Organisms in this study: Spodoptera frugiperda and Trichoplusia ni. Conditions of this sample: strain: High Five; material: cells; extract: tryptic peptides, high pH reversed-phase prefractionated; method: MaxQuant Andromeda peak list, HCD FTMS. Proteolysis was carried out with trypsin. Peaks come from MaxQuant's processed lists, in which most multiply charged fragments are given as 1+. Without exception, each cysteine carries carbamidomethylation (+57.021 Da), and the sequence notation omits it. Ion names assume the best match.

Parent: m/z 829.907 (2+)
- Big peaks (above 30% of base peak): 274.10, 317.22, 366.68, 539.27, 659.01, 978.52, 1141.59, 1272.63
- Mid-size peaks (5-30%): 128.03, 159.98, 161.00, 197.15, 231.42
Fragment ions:
ion	m/z
y(3)	317.22
y(9)	978.52
y(10)	1141.59
y(11)	1272.63
b(3)	274.10
Ranking: {"DGTIMYFTIQGDGIK": "90%"}
Molecular formula: C74H115N17O24S | Calculated mass: 1657.8022 Da | Protein: tRNA (34-2'-O)-methyltransferase regulator WDR6 (LOC113500277, A0A7E5W840)